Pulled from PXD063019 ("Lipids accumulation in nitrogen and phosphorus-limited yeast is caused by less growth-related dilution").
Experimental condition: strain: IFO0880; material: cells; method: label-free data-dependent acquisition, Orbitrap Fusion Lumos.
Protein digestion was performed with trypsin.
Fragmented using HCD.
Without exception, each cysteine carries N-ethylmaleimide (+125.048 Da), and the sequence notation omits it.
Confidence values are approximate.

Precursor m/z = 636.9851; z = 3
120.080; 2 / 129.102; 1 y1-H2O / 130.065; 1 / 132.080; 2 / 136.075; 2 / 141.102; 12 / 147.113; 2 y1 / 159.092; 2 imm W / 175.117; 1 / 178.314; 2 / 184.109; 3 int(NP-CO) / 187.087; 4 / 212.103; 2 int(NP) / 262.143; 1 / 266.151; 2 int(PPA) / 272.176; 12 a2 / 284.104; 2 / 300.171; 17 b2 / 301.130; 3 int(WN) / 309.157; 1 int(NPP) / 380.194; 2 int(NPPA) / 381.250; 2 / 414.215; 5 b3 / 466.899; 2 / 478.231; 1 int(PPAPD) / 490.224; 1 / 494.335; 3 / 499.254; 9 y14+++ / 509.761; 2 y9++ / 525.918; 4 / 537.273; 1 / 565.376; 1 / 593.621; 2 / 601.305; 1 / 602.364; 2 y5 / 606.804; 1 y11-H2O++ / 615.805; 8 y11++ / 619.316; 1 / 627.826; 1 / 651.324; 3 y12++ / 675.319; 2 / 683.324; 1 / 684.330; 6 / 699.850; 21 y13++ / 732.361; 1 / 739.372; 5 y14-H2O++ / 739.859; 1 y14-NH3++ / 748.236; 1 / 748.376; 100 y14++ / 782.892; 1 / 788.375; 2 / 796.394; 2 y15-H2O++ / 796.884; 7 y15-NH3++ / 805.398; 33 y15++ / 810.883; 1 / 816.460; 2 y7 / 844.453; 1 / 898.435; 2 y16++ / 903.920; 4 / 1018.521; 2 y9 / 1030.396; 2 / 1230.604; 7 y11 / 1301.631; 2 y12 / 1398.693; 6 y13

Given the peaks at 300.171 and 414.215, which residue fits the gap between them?
The match is asparagine (N): gap 114.044, residue mass 114.043.

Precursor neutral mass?
With 1.00728 as the proton mass, (m/z − 1.00728) × 3 = 1907.933 Da.

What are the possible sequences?
- LWNPPAPDSDVDRGLEK - near certain